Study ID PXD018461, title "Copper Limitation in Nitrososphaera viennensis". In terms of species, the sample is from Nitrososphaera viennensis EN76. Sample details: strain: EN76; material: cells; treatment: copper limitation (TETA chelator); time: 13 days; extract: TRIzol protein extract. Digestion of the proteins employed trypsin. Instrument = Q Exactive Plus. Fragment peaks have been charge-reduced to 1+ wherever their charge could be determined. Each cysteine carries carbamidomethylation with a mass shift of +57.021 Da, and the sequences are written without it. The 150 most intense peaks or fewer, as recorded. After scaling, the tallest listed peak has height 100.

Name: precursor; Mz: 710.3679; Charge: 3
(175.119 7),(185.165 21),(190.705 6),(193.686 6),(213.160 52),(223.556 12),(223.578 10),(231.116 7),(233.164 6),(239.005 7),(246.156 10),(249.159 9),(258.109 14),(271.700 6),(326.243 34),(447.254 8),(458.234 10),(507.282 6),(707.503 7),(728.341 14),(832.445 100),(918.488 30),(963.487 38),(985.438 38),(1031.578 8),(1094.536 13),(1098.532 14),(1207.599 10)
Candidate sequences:
* [-17.0265]-QREMTVQELIDEVKAQTK | highly likely, 90%
Precursor mass error: -0.7 ppm
Explained intensity: 24%
Cleavages seen: 5 of 17
Protein: Threonine--tRNA ligase (thrS, A0A060HL75)
Location: 595-612
Organism: Nitrososphaera viennensis
Observed mass: 2128.082 Da
Order not fixed by the main ion series: Q1-V6, Q7-E8, D11-K14, A15-K18
Peaks accounted for:
447.25: y4
507.28: y9-H2O²⁺
728.34: b6
918.49: y8
985.44: b8
1031.58: y9
1098.53: b9